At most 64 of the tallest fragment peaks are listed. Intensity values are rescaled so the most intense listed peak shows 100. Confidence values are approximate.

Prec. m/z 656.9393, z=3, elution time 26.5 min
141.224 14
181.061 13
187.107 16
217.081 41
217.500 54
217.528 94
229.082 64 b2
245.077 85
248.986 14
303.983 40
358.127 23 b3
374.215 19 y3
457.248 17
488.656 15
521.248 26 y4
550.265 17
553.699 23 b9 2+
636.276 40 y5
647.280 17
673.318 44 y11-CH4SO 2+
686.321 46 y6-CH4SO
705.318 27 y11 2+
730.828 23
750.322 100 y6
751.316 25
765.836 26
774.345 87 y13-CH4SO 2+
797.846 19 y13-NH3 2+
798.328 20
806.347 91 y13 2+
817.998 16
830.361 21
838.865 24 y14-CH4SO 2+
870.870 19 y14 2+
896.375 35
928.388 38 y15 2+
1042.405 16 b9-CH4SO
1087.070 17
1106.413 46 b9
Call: [Acetyl]-ADESDM[Oxidation]RNELNDM[Oxidation]QAR
Confidence: 99%
Modified residues: acetylation on the N-terminus, oxidation on M6 and oxidation on M13 | Precursor mass error: +0.6 ppm | Bonds covered: 9 of 15 | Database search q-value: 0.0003 | Protein's organism: Danio rerio | Measured neutral mass: 1967.796 Da

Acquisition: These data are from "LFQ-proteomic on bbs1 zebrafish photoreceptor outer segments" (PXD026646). Sample species: Danio rerio. Recorded for this sample: material: photoreceptor outer segments (retina); genotype: wild type sibling; time: adult, 5 months; extract: sucrose gradient enriched outer segments. The digesting enzyme was trypsin. Fragment spectra were generated by HCD and measured on Q Exactive HF.